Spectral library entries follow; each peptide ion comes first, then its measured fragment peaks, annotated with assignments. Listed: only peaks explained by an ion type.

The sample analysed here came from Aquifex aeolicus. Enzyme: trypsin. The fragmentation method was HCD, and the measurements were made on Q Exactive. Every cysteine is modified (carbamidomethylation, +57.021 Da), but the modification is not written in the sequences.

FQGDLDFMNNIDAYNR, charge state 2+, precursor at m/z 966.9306
(1657.730 100%) (y14),
(979.458 87%) (y8),
(1257.567 84%) (y10),
(1372.594 84%) (y11),
(1110.499 83%) (y9),
(523.262 78%) (y4),
(276.134 69%) (b2),
(638.289 66%) (y5),
(1485.677 35%) (y12),
(865.417 34%) (y7),
(452.225 30%) (y3),
(448.182 29%) (b4),
(259.108 27%) (b2-NH3),
(751.373 26%) (y6),
(289.162 23%) (y2),
(333.156 17%) (b3),
(301.114 16%) (internal QGD),
(1600.696 14%) (y13),
(175.119 14%) (y1),
(676.289 13%) (b6),
(659.272 12%) (b6-NH3),
(286.139 12%) (internal GDL),
(401.167 11%) (internal GDLD),
(1640.694 11%) (y14-NH3),
(962.425 10%) (y8-NH3),
(431.157 10%) (b4-NH3),
(658.278 9%) (b6-H2O),
(1355.561 8%) (y11-NH3),
(533.271 8%) (a5),
(1240.532 8%) (y10-NH3),
(884.392 7%) (y15-H2O 2+),
(1093.481 7%) (y9-NH3),
(272.135 6%) (y2-NH3),
(414.197 6%) (internal QGDL),
(848.381 6%) (y7-NH3),
(229.118 6%) (internal DL),
(186.089 5%) (internal QG),
(823.359 5%) (b7),
(248.139 5%) (a2),
(561.263 5%) (b5),
(805.348 5%) (b7-H2O),
(263.102 5%) (internal DF),
(430.176 4%) (b4-H2O),
(235.108 4%) (internal AY),
(621.263 4%) (y5-NH3),
(954.399 4%) (b8),
(544.242 4%) (b5-NH3)
Assignment confidence: firm